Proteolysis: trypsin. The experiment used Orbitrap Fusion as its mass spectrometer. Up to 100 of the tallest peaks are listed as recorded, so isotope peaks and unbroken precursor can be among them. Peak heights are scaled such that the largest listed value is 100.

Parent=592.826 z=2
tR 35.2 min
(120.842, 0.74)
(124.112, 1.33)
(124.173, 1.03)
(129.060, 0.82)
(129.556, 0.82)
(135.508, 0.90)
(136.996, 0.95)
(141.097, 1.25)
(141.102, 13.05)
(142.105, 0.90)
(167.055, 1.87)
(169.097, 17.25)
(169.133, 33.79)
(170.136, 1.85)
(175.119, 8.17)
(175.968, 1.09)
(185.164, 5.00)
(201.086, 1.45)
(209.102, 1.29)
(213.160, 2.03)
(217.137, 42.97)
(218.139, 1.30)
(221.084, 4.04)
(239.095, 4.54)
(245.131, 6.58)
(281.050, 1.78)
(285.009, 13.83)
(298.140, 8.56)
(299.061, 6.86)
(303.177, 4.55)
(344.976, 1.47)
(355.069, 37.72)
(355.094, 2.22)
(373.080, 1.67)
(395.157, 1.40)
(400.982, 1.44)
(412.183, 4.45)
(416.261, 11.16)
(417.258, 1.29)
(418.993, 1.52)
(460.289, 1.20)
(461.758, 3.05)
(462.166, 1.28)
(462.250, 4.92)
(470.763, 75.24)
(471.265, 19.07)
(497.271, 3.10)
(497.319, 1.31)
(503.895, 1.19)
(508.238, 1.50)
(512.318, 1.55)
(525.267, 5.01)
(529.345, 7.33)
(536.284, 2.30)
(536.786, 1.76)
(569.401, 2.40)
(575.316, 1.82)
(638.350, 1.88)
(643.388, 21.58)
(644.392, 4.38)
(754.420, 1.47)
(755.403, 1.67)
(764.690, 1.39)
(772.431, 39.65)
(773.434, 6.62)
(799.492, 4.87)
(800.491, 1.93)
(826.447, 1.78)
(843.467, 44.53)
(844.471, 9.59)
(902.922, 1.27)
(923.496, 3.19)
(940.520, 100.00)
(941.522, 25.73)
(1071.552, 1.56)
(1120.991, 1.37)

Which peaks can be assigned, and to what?
int PA-CO at 141.10; int PA-CO isotope at 142.11; int PA at 169.10; y1+ at 175.12; int AE at 201.09; a2+ at 217.14; a2+ isotope at 218.14; b2+ at 245.13; int PAE at 298.14; y2+ at 303.18; int PAEN at 412.18; y3+ at 416.26; y8-H2O++ at 461.76; y8-NH3++ at 462.25; y8++ at 470.76; y8++ isotope at 471.27; y4-NH3+ at 512.32; int PAENL at 525.27; y4+ at 529.35; y9++ at 536.28; y9++ isotope at 536.79; int PAENLL at 638.35; y5+ at 643.39; y5+ isotope at 644.39; y6-H2O+ at 754.42; y6-NH3+ at 755.40; y6+ at 772.43; y6+ isotope at 773.43; y7-NH3+ at 826.45; y7+ at 843.47; y7+ isotope at 844.47; y8-NH3+ at 923.50; y8+ at 940.52; y8+ isotope at 941.52; y9+ at 1071.55

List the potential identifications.
IMPAENLLQR
ID confidence: confident

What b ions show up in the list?
b2.